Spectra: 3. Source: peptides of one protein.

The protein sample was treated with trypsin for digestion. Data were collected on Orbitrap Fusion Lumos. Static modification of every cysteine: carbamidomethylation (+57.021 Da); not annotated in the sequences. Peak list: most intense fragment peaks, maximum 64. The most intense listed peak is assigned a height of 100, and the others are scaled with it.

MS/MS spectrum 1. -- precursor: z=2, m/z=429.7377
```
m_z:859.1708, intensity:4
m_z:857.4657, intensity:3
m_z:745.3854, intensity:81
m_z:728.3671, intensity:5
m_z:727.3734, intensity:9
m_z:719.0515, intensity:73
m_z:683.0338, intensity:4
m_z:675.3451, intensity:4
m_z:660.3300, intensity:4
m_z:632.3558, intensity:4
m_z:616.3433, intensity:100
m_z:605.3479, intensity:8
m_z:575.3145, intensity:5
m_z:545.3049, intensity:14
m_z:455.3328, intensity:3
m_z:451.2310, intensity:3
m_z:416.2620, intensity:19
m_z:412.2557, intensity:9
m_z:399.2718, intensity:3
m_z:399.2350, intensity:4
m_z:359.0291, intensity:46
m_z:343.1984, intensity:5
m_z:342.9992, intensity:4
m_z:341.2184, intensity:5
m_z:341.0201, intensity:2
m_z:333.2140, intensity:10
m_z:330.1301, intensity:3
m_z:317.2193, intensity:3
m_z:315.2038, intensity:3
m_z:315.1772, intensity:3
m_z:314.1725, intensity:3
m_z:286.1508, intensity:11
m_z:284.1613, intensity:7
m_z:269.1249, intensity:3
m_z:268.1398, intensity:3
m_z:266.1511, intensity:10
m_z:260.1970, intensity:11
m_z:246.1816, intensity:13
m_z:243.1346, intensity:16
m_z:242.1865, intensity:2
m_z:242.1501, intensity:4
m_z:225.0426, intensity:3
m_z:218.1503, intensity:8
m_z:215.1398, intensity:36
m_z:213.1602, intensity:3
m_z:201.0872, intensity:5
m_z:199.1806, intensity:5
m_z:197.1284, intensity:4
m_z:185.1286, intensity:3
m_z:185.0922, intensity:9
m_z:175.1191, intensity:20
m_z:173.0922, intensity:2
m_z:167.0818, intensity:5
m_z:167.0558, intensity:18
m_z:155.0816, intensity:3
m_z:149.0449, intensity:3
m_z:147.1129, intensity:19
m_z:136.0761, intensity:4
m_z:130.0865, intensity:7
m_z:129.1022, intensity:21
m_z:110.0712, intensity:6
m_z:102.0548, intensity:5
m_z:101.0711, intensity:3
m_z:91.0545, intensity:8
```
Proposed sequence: IEAEIQR (confident)
Fragment ions: 101.0711 = imm(Q), 102.0548 = imm(E), 173.0922 = int. EA-CO, 175.1191 = y1, 201.0872 = int. EA, 215.1398 = a2, 242.1501 = int. IQ, 243.1346 = b2, 286.1508 = y2-NH3, 314.1725 = b3, 330.1301 = int. EAE, 399.2350 = y3-NH3, 416.2620 = y3, 545.3049 = y4, 616.3433 = y5, 727.3734 = y6-H2O, 745.3854 = y6

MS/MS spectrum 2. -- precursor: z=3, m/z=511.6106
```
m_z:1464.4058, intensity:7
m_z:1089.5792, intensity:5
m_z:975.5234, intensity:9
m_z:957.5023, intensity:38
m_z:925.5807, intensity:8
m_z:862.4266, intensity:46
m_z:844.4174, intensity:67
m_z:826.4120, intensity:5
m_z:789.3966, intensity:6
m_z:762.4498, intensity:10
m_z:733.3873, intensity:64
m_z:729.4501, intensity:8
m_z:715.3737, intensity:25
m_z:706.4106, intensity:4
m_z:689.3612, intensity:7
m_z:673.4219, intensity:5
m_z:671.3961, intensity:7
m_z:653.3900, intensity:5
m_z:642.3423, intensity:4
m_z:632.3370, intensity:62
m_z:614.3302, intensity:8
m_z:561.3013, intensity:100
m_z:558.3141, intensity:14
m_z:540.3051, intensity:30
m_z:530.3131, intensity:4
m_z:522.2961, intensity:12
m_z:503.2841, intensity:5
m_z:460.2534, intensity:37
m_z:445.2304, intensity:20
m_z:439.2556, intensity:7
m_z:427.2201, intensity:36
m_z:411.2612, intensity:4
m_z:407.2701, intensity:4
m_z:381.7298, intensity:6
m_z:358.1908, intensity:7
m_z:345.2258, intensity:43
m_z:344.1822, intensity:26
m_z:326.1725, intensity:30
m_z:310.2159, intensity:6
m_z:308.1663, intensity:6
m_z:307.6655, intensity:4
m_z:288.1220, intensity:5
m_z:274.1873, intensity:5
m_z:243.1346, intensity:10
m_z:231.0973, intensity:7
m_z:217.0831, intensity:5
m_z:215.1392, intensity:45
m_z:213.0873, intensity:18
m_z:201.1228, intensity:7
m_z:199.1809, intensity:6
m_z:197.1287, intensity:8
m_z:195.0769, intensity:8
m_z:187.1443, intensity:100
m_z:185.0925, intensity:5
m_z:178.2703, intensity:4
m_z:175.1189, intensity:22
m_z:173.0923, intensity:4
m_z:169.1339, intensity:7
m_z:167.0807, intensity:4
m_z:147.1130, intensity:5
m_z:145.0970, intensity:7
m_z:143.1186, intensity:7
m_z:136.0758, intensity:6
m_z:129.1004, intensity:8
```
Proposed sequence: TLETIIETATDAVR (confident)
Fragment ions: 145.0970 = int. TA-CO, 173.0923 = int. TA, 175.1189 = y1, 187.1443 = a2, 197.1287 = b2-H2O, 213.0873 = int. ET-H2O, 215.1392 = b2, 217.0831 = int. TD, 231.0973 = int. ET, 243.1346 = int. LE, 274.1873 = y2, 288.1220 = int. ATD, 307.6655 = y6-H2O²⁺, 326.1725 = b3-H2O, 344.1822 = b3, 345.2258 = y3, 358.1908 = y7-H2O²⁺, 427.2201 = b4-H2O, 445.2304 = b4, 460.2534 = y4, 540.3051 = b5-H2O, 558.3141 = b5, 561.3013 = y5, 614.3302 = y6-H2O, 632.3370 = y6, 653.3900 = b6-H2O, 671.3961 = b6, 715.3737 = y7-H2O, 733.3873 = y7, 844.4174 = y8-H2O, 862.4266 = y8, 957.5023 = y9-H2O, 975.5234 = y9

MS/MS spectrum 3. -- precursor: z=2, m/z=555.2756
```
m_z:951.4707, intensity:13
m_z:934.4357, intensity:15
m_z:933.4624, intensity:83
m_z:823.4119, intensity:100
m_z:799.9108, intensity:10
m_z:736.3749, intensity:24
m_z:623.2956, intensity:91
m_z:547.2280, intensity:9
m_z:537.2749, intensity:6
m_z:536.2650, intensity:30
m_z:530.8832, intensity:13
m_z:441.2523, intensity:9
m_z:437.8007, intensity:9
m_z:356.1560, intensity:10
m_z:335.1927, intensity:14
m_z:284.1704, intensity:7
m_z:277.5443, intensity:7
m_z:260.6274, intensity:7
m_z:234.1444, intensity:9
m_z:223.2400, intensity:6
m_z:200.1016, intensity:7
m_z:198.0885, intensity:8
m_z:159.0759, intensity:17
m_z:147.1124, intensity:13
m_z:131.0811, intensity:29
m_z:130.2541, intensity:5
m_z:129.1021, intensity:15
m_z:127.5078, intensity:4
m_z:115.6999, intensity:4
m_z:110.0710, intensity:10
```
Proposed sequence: SAQSISSNTSK (confident)
Fragment ions: 129.1021 = y1-H2O, 131.0811 = a2, 147.1124 = y1, 159.0759 = b2, 200.1016 = int. AQ, 234.1444 = y2, 335.1927 = y3, 356.1560 = b4-H2O, 536.2650 = y5, 623.2956 = y6, 736.3749 = y7, 823.4119 = y8, 933.4624 = y9-H2O, 934.4357 = y9-NH3, 951.4707 = y9

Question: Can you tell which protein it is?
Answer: Cilia- and flagella-associated protein 157 (g.14598, A0A1B6G5B9, Cuerna arida).

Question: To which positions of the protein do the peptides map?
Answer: IEAEIQR (252-258), TLETIIETATDAVR (350-363), SAQSISSNTSK (464-474).

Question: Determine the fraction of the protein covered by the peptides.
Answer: Sequence coverage is 7% (32 of 477 residues).